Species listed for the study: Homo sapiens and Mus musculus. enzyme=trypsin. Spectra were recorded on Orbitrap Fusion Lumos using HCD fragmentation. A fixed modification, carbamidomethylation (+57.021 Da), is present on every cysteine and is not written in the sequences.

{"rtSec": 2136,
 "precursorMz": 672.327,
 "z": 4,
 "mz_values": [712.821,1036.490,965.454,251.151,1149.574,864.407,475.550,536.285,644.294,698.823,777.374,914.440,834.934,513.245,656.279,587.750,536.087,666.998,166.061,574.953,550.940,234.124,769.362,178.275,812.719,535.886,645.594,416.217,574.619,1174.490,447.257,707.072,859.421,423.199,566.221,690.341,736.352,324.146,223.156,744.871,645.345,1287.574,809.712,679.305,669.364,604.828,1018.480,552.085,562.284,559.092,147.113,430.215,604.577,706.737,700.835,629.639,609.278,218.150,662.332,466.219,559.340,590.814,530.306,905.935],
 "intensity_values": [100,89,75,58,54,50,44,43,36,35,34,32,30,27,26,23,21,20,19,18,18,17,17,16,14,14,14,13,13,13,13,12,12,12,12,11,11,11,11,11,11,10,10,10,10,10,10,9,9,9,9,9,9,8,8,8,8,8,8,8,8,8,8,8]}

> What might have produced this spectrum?
IHGLDWHPDSEHILATSSQDNSVK
Est. probability: 99%

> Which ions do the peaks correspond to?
{"y1": 147.113, "y4": 447.257, "y5": 562.284, "y6": 690.341, "y7": 777.374, "y8": 864.407, "y9": 965.454, "y10": 1036.490, "y11": 1149.574, "y17 2+": 914.440, "y22 3+": 812.719, "b2": 251.151, "b5": 536.285, "b7": 859.421, "b7 2+": 430.215, "b11": 1287.574, "b11 2+": 644.294, "b12 2+": 712.821, "b12 3+": 475.550, "b13 2+": 769.362, "b13 3+": 513.245, "b14 3+": 550.940, "b15 3+": 574.619, "y10-H2O": 1018.480, "y17-NH3 2+": 905.935, "a2": 223.156, "internal WH": 324.146, "internal HGLD": 423.199, "internal PDSEH": 566.221, "internal PDSEHI": 679.305, "b15 3+ M+1": 574.953}

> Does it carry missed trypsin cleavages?
Zero missed sites.

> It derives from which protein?
GATOR2 complex protein WDR59 (WDR59, Q6PJI9, Homo sapiens), residues 194 to 217.